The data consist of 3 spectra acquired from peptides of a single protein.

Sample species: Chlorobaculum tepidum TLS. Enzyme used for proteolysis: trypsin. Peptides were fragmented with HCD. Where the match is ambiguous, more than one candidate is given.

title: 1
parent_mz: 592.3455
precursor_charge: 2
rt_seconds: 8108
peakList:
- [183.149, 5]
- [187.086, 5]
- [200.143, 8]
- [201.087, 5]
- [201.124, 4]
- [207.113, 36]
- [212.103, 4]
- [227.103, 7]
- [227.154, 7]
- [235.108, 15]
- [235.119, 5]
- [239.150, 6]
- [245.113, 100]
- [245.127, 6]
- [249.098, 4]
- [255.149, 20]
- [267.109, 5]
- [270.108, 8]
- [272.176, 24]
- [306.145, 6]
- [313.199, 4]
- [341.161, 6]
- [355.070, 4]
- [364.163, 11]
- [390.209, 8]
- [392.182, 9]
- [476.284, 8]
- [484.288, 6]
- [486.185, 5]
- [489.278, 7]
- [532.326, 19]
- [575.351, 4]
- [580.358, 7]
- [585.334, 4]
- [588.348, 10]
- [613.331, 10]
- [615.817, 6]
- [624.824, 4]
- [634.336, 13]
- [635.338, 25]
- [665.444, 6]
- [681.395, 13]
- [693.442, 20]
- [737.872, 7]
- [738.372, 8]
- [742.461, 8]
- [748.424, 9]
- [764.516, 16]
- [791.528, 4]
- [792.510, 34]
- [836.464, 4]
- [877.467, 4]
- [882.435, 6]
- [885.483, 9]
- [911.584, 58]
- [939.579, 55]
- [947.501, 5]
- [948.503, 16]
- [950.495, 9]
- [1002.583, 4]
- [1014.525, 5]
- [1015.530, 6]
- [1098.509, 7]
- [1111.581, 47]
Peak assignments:
y2-H2O: 227.10
y2: 245.11
b3: 313.20
y3: 392.18
b6: 580.36
a7: 665.44
b7: 693.44
a8: 764.52
b8: 792.51
a9: 911.58
b9: 939.58
Ranking:
#1 GVRPVAIVFPE [confident, 99%]

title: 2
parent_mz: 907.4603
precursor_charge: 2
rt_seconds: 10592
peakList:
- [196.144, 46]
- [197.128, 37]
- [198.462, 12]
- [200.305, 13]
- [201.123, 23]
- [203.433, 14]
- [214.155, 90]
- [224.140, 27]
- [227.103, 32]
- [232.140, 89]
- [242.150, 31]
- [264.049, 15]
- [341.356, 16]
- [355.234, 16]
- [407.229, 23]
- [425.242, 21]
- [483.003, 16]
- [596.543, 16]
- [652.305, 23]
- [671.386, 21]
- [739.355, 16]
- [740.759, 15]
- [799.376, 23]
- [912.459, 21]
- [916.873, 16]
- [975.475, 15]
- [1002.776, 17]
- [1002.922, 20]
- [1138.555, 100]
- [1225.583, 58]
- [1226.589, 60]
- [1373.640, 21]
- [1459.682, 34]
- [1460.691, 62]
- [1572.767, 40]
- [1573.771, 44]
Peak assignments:
int LS: 201.12
a2: 214.16
b2-H2O: 224.14
int PE: 227.10
y2: 232.14
b2: 242.15
b3: 355.23
b4-NH3: 425.24
y6: 652.31
y7: 799.38
y8: 912.46
y10: 1138.56
y11: 1225.58
y11 13C: 1226.59
y13: 1459.68
y14: 1572.77
y14 13C: 1573.77
Ranking:
#1 QILSFSPELFFASDGR [confident, 99%]

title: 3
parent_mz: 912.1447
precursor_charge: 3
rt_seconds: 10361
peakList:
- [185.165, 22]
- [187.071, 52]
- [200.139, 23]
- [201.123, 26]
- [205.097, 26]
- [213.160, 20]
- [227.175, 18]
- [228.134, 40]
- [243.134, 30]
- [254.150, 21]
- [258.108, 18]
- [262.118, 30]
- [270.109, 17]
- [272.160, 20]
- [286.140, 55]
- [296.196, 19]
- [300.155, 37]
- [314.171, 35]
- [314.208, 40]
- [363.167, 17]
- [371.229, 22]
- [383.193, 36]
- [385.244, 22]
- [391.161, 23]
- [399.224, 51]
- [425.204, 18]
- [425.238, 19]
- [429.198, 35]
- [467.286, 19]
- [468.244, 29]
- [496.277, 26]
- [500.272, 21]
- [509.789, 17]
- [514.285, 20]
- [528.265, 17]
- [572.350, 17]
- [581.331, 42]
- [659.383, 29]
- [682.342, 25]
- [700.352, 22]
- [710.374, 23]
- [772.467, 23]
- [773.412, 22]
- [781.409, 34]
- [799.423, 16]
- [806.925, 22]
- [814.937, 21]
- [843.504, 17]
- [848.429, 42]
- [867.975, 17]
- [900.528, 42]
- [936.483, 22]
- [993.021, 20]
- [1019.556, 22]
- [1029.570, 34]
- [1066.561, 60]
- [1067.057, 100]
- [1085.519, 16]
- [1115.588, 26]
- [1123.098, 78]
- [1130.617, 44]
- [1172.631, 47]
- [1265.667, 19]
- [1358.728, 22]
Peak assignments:
b2: 205.10
int AIS-H2O: 254.15
int EGA: 258.11
b3: 262.12
int AIS: 272.16
int GEV: 286.14
a4: 363.17
b4: 391.16
int GEVL: 399.22
y5: 572.35
y6: 659.38
y7: 772.47
y15++: 814.94
y8: 843.50
y9: 900.53
y17++: 936.48
y18++: 993.02
y10: 1029.57
y19++: 1066.56
y19++ 13C: 1067.06
y20++: 1123.10
y11: 1130.62
y21++: 1172.63
y23++: 1265.67
y13: 1358.73
Ranking:
#1 GFGEVLFLNERNEVTEGAISNVLAR [confident, 99%]

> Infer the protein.
Para-aminobenzoate synthetase, putative (CT1712, Q8KBS1).

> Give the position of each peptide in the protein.
QILSFSPELFFASDGR (210-225), GFGEVLFLNERNEVTEGAISNVLAR (540-564), GVRPVAIVFPE (618-628).

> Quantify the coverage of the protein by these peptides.
52 of 628 residues; coverage 8%.